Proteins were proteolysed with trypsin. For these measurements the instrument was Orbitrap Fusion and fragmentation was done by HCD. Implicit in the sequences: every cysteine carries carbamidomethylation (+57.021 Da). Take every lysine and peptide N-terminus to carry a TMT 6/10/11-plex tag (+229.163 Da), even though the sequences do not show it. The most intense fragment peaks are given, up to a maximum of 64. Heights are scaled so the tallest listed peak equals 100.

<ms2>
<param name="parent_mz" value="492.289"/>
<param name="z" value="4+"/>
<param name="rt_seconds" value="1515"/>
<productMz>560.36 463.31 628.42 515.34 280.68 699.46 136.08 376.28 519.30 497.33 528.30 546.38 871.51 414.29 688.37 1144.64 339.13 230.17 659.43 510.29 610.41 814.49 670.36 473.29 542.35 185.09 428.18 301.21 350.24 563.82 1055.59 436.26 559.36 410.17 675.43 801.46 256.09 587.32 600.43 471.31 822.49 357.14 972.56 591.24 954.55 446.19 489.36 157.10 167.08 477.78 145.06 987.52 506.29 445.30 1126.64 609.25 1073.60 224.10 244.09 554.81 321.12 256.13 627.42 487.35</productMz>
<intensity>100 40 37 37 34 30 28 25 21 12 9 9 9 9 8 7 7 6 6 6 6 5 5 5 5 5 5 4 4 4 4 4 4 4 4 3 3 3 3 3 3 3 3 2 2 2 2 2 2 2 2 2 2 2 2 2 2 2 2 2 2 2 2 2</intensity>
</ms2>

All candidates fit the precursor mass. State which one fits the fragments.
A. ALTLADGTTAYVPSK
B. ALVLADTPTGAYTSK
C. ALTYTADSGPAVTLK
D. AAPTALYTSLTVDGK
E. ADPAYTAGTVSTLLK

A
Series b and y, matched ions: 16 for A, 4 for B, 5 for C, 2 for D and 4 for E.

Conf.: very high, 99%
Annotated peaks:
136.08	immonium Y
157.10	internal-PS-CO
167.08	internal-PS-H2O
185.09	internal-PS
230.17	cleaved tag
244.09	internal-ADG
280.68	y3++
301.21	b1+
376.28	y1+
414.29	b2+
445.30	y2-H2O+
463.31	y2+
487.35	a3+
497.33	b3-H2O+
515.34	b3+
542.35	y3-H2O+
560.36	y3+
600.43	a4+
610.41	b4-H2O+
628.42	b4+
659.43	y4+
699.46	b5+
814.49	b6+
822.49	y5+
871.51	b7+
954.55	b8-H2O+
972.56	b8+
1055.59	b9-H2O+
1073.60	b9+
1126.64	b10-H2O+
1144.64	b10+